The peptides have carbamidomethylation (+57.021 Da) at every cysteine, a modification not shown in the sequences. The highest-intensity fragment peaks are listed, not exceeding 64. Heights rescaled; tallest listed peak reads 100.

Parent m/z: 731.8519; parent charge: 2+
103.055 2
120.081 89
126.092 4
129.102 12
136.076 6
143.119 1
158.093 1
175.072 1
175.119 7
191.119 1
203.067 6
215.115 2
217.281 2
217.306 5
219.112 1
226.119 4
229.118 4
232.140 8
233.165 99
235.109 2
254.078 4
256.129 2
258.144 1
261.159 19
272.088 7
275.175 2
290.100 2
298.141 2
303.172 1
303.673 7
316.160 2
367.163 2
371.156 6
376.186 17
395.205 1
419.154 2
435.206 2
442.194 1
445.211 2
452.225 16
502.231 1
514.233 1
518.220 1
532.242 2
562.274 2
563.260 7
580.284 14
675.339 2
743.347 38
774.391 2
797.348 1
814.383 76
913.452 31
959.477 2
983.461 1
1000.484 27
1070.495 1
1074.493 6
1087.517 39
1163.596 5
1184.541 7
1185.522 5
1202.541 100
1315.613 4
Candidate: FIDSSVAYQGYGR
Reliability: very high
Close rivals: nothing close
PTMs: none
Monoisotopic mass: 1461.6888 Da
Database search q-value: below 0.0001
Protein: Thymidylate kinase (tmk, Q8DSU6)
Precursor neutral mass: 1461.689 Da
Assignments: 175.12 = y1 +R, 232.14 = y2 +G, 395.21 = y3 +Y, 452.23 = y4 +G, 580.28 = y5 +Q, 743.35 = y6 +Y, 814.38 = y7 +A, 913.45 = y8 +V, 1000.48 = y9 +S, 1087.52 = y10 +S, 1202.54 = y11 +D, 261.16 = b2 +FI, 376.19 = b3 +D, 158.09 = y1-NH3, 215.12 = y2-NH3, 563.26 = y5-NH3, 983.46 = y9-NH3, 1070.50 = y10-NH3, 1184.54 = y11-H2O, 1185.52 = y11-NH3, 445.21 = b4-H2O, 532.24 = b5-H2O, 233.17 = a2, 175.07 = int SS, 203.07 = int DS, 229.12 = int ID, 235.11 = int AY, 258.14 = int SVA, 272.09 = int DSS-H2O, 290.10 = int DSS, 120.08 = F immonium, 136.08 = Y immonium

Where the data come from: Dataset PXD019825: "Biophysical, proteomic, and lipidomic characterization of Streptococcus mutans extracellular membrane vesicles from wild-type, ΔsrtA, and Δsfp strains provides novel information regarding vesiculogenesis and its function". The sample was sourced from Streptococcus mutans serotype C. Sample conditions: material: cytoplasmic membrane; medium: Terleckyj defined medium; genotype: wild type. Enzyme used for proteolysis: trypsin. Instrument: Q Exactive HF.